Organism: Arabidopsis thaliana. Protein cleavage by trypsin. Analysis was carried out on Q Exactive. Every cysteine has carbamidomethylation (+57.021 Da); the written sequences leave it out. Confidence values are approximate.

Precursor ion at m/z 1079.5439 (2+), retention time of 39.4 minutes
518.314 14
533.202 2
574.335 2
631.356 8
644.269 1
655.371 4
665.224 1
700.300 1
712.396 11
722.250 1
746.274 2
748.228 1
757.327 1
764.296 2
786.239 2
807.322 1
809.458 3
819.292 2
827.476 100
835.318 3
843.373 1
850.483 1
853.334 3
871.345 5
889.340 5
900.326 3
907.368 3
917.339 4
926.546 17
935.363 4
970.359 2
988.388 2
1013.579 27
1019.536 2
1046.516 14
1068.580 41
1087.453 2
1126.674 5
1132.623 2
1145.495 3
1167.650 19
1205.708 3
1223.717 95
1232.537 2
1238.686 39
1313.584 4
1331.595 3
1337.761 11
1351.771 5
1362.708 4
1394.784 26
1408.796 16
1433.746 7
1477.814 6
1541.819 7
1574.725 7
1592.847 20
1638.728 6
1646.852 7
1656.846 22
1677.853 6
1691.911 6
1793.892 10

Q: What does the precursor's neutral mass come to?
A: 2157.073 Da [(m/z − 1.00728) × 2].

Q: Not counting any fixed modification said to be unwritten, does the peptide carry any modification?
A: Yes, record oxidation on M7.

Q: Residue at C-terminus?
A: Arginine (R).

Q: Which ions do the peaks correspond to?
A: 574.34: y6 | 631.36: y7 | 700.30: b7-64 | 757.33: b8-64 | 764.30: b7 | 827.48: y9 | 907.37: a9 | 926.55: y10 | 935.36: b9 | 1013.58: y11 | 1145.50: b11 | 1205.71: y13-18 | 1223.72: y13 | 1232.54: b12 | 1313.58: b13-18 | 1331.60: b13 | 1337.76: y14 | 1394.78: y15 | 1477.81: y16-64 | 1541.82: y16 | 1592.85: y17-64 | 1656.85: y17 | 1691.91: y18-64

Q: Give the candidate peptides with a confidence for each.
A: GMDVVDM[Oxidation]GNPLSVPVGGATLGR
Conf.: firm
Probable co-eluting peptide: AGSMDNGDGIAVGWLGHPVFR (2+, m/z 1078.52): 518.31: y4 | 655.37: y5 | 712.40: y6 | 1068.58: y9 | 1167.65: y10 | 1238.69: y11 | 1351.77: y12 | 1408.80: y13